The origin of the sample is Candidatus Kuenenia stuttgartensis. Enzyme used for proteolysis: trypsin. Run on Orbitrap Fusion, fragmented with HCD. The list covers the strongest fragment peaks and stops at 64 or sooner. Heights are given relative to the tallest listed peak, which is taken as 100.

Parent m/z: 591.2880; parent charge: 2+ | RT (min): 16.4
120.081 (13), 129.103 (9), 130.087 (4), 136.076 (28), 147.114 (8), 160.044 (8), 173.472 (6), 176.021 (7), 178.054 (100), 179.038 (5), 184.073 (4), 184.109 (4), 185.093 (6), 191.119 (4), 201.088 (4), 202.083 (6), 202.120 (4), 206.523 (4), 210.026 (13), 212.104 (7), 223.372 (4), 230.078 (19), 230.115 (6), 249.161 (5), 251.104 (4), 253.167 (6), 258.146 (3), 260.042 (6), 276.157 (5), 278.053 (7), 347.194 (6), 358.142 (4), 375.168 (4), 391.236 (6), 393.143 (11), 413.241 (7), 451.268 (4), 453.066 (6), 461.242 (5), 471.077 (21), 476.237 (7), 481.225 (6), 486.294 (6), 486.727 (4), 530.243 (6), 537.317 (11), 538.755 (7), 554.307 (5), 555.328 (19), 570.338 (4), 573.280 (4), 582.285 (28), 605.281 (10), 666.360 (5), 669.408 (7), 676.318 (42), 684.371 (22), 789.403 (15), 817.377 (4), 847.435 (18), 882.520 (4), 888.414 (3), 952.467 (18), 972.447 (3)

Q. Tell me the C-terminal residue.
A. Lysine (K)

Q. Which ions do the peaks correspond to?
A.
ion	m/z
y1 +K	147.114
y2 +E	276.157
y3 +A	347.194
y4 +E	476.237
y5 +E	605.281
y6 +A	676.318
y7 +I	789.403
y8 +Y	952.467
b2 +QT	230.115
y1-H2O	129.103
y1-NH3	130.087
y2-H2O	258.146
b2-H2O	212.104
b3-H2O	375.168
b7-H2O	817.377
b8-H2O	888.414
a2	202.120
parent-H2O²⁺	582.285
imm(Y)	136.076

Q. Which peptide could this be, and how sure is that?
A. {"QTYIAEEAEK": "confident, 99%"}